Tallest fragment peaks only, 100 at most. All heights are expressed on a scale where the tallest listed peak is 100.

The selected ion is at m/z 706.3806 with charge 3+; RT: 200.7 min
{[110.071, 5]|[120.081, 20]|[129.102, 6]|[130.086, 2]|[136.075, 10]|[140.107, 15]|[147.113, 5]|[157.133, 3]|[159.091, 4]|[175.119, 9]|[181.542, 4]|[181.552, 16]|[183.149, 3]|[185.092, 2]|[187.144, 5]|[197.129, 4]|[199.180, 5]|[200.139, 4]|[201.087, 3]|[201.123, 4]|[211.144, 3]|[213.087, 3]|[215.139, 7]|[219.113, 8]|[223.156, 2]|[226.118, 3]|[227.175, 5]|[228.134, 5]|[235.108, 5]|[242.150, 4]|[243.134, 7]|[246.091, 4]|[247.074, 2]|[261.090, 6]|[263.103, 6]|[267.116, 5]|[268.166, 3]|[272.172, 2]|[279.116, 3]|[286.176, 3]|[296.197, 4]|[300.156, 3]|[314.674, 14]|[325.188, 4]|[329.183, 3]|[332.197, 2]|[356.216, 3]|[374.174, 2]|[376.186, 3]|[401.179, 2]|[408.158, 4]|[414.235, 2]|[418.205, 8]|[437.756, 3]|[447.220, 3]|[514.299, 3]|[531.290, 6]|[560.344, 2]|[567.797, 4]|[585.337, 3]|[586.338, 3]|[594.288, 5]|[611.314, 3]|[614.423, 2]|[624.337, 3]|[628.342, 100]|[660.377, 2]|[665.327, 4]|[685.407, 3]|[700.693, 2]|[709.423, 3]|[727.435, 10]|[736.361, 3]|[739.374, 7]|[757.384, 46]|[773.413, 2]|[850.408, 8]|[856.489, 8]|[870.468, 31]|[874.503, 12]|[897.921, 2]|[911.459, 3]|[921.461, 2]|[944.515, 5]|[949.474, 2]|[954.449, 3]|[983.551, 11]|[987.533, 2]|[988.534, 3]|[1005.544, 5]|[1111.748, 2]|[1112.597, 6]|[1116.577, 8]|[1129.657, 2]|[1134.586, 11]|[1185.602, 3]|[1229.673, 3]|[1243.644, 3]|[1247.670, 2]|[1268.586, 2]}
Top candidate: LTVQTK(prop)FMELLEPLNER
Estimated confidence: 0.85
Could also be: anything else (prob. 0.15)
PTMs: propionylation on K6 | Molecular formula: C95H157N23O29S | Calculated monoisotopic mass: 2116.1238 Da | Intensity explained: 68% | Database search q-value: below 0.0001 | Protein match: Spectrin beta chain, non-erythrocytic 1 (SPTBN1, Q01082) | Location: 1461-1477 | Taxon: Homo sapiens | Order not shown by the fragments: L1-T2, V3-K6, N15-E16
Identified fragments: {"y5": 628.342, "y6": 757.384, "y7": 870.468, "F immonium": 120.081, "y5 2+": 314.674, "b7": 874.503, "b9": 1134.586, "y8": 983.551, "b6": 727.435, "y1": 175.119, "b7-H2O": 856.489, "y3": 418.205, "b9-H2O": 1116.577, "y6-H2O": 739.374, "internal EL": 243.134, "b2": 215.139, "y9": 1112.597, "y4": 531.290, "internal ME": 261.090, "b8": 1005.544, "internal LL": 227.175, "internal VQ": 228.134, "internal LL-CO": 199.180, "a2": 187.144, "b3-H2O": 296.197, "internal PLN": 325.188, "internal FME": 408.158, "b2-H2O": 197.129, "internal VQ-CO": 200.139, "b9 2+": 567.797, "internal TV": 201.123, "b6-H2O": 709.423, "internal FM": 279.116, "y10": 1243.644, "y5-NH3": 611.314, "b7 2+": 437.756, "internal TK(prop)-H2O": 268.166, "internal PL-CO": 183.149, "internal TK(prop)": 286.176, "internal ELL": 356.216, "b10 2+": 624.337, "internal TVQ": 329.183, "internal PL": 211.144, "internal MEL": 374.174, "y3-NH3": 401.179, "internal K(prop)F": 332.197, "internal QTK(prop)": 414.235, "b10": 1247.670, "b8-H2O": 987.533}

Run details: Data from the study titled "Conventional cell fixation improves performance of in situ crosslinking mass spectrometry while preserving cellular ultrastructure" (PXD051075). Species in the dataset: Escherichia coli and Homo sapiens. Conditions of this sample: strain: A549; material: cells; treatment: no fixation; dose: 1 mM labeling reagent; time: 30 min labeling; medium: Ham's F-12K with 10% FBS. The proteins had been digested by trypsin. How were the spectra acquired? On Orbitrap Eclipse, using HCD.